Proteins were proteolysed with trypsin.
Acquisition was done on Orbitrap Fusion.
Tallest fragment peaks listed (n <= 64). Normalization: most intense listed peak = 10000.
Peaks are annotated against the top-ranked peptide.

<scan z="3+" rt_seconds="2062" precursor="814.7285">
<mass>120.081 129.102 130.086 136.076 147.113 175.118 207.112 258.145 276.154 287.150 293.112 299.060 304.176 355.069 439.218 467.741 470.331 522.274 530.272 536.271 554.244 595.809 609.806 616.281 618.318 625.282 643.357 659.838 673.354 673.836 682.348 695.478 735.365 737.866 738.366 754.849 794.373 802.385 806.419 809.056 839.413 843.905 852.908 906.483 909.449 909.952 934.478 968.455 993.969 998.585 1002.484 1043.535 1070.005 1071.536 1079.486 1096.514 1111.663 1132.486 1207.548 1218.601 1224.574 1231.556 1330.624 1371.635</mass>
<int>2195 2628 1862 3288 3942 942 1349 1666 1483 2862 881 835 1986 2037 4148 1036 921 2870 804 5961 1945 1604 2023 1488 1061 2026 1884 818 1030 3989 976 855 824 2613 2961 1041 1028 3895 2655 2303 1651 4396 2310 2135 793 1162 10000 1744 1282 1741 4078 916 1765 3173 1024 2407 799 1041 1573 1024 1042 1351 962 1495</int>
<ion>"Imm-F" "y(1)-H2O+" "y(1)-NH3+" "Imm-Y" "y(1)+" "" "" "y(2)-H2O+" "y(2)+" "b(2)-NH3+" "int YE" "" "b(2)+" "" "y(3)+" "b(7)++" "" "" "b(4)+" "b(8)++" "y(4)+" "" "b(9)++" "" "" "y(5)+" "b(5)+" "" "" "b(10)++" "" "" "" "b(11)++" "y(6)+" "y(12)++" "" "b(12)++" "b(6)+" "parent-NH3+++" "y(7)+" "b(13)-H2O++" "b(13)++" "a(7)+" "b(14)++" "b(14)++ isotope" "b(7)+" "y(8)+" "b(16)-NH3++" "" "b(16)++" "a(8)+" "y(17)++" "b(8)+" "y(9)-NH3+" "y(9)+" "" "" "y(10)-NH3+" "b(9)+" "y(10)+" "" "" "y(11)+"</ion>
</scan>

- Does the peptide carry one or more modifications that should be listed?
  No, none to report.

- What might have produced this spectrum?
  FRPELYQHFQQETIADYEK
Confidence: 99%